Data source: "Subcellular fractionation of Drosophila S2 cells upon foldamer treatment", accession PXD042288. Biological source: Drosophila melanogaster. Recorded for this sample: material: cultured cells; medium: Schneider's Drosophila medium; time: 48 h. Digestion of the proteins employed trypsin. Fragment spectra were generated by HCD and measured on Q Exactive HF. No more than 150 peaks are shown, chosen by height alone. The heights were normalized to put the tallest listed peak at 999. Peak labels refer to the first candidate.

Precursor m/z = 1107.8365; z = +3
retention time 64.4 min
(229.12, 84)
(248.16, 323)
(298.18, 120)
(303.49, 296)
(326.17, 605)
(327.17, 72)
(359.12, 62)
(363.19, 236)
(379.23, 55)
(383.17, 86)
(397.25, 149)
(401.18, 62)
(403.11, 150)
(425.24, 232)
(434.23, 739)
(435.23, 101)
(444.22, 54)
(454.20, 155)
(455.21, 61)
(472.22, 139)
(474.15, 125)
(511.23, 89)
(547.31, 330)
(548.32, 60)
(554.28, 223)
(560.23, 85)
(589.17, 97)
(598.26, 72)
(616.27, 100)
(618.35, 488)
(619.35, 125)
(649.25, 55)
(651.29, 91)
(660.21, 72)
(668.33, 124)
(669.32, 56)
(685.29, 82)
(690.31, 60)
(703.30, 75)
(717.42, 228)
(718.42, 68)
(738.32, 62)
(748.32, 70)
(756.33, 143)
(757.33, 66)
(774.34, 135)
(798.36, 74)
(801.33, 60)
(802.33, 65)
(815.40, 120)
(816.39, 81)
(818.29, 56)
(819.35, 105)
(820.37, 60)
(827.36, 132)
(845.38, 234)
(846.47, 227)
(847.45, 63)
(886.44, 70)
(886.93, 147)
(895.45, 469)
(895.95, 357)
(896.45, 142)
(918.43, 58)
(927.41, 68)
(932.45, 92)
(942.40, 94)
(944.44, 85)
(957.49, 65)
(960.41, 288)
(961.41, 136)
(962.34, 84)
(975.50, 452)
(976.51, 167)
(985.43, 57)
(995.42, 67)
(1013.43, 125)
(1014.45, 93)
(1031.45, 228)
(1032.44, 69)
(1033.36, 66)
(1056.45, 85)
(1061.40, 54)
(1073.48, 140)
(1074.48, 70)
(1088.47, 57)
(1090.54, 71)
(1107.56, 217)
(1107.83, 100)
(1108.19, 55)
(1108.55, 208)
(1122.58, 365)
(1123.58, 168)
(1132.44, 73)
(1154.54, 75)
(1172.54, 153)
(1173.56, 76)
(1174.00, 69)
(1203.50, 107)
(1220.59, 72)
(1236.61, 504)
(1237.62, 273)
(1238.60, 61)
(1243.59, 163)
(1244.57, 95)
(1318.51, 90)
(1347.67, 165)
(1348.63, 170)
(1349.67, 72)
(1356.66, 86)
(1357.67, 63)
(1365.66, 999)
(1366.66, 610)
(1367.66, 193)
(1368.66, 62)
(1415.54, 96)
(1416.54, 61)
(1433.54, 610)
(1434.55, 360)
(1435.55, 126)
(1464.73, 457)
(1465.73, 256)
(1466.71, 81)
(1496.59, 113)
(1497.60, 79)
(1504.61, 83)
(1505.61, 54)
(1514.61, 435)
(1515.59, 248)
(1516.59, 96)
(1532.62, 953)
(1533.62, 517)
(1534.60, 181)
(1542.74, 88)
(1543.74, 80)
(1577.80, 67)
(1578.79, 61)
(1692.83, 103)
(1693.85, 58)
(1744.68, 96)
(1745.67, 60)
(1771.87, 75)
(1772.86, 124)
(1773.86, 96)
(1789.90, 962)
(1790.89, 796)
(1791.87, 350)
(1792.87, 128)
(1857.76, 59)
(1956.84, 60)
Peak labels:
248.16,y2 +TK
363.19,y3 +D
434.23,y4 +A
547.31,y5 +I
618.35,y6 +A
717.42,y7 +V
975.50,y9 +EE
1122.58,y10 +F
1236.61,y11 +N
1365.66,y12 +E
1464.73,y13 +V
1577.80,y14 +L
1692.83,y15 +D
1789.90,y16 +P
895.45,y16^2
401.18,b6
472.22,b7 +A
616.27,b9 +GS
703.30,b10 +S
774.34,b11 +A
845.38,b12 +A
960.41,b13 +D
1031.45,b14 +A
1088.47,b15 +G
1203.50,b16 +D
1318.51,b17 +D
1433.54,b18 +D
1532.62,b19 +V
1744.68,b21 +PD
1857.76,b22 +L
1956.84,b23 +V
957.49,y9-H2O
1348.63,y12-NH3
1771.87,y16-H2O
1772.86,y16-NH3
886.44,y16-H2O^2
886.93,y16-NH3^2
1172.54,y22-H2O^2
383.17,b6-H2O
454.20,b7-H2O
511.23,b8-H2O
598.26,b9-H2O
685.29,b10-H2O
756.33,b11-H2O
827.36,b12-H2O
942.40,b13-H2O
1013.43,b14-H2O
1415.54,b18-H2O
1514.61,b19-H2O
1504.61,a19
1107.83,precursor^3
229.12,internal DL
326.17,internal PDL
359.12,internal DAGD
403.11,internal GDDD
425.24,internal VPDL
554.28,internal PDLVE
668.33,internal PDLVEN
327.17,internal PDL iso1
435.23,y4 iso1
455.21,b7-H2O iso1
548.32,y5 iso1
619.35,y6 iso1
718.42,y7 iso1
757.33,b11-H2O iso1
895.95,y16^2 iso1
896.45,y16^2 iso2
961.41,b13 iso1
1123.58,y10 iso1
1237.62,y11 iso1
1366.66,y12 iso1
1367.66,y12 iso2
1368.66,y12 iso3
1416.54,b18-H2O iso1
1434.55,b18 iso1
1435.55,b18 iso2
1465.73,y13 iso1
1505.61,a19 iso1
1533.62,b19 iso1
1578.79,y14 iso1
1693.85,y15 iso1
1773.86,y16-NH3 iso1
1790.89,y16 iso1
Peptide call: SGAGGAAGSSAADAGDDDVPDLVENFEEVAIADTK (0.99)
PTMs: none
Chemical formula: C137H213N37O59
Calculated mass: 3320.4804 Da
Error: +2.2 ppm
Backbone bonds with an ion: 26 of 34
Protein: Transcription factor BTF3 (bic, Q7KM15)
Residues: 124-158
Precursor neutral mass: 3320.488 Da
Order not shown by the fragments: S1-A6, G8-S9, T34-K35